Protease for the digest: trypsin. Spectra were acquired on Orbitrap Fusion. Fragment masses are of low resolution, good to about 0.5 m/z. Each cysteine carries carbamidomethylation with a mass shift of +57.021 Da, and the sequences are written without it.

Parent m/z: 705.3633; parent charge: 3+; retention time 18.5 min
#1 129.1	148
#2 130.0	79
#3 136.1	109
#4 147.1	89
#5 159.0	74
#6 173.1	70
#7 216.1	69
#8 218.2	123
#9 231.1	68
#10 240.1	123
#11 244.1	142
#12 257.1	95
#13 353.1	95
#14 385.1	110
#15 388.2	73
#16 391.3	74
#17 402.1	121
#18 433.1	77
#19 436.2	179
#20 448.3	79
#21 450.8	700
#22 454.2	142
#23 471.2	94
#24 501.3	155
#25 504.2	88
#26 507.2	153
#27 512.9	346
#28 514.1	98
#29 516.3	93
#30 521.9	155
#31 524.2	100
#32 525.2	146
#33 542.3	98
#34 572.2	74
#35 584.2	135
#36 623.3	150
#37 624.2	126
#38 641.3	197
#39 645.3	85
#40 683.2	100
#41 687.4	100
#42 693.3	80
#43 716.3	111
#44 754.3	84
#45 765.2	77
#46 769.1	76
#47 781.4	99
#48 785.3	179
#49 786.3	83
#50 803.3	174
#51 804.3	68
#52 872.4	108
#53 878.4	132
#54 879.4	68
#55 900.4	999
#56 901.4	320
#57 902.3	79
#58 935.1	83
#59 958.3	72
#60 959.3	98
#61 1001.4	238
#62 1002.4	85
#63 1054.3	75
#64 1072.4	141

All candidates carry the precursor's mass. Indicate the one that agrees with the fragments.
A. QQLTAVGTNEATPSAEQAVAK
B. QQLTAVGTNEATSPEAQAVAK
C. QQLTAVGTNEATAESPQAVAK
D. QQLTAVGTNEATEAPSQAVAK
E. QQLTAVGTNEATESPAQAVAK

The answer is A, QQLTAVGTNEATPSAEQAVAK. b and y ion matches: 18 for A, 15 for B, 14 for C, 14 for D and 14 for E.

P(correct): 99%
Matched peaks: 129.1 -> y_1-H2O or b_2²⁺, 147.1 -> y_1, 159.0 -> y_3²⁺, 218.2 -> y_2, 240.1 -> b_2-NH3, 257.1 -> b_2, 353.1 -> b_3-NH3, 388.2 -> y_4, 402.1 -> y_8²⁺, 450.8 -> y_9²⁺, 454.2 -> b_4-NH3, 471.2 -> b_4, 501.3 -> y_10²⁺, 512.9 -> b_10-H2O²⁺, 516.3 -> y_5, 521.9 -> b_10²⁺, 524.2 -> b_5-H2O, 525.2 -> b_5-NH3, 542.3 -> b_5, 623.3 -> b_6-H2O, 641.3 -> b_6, 645.3 -> y_6, 716.3 -> y_7, 781.4 -> b_8-H2O, 785.3 -> y_8-H2O, 786.3 -> y_8-H2O+i, 803.3 -> y_8, 804.3 -> y_8+i, 900.4 -> y_9, 901.4 -> y_9+i, 1001.4 -> y_10, 1002.4 -> y_10+i, 1072.4 -> y_11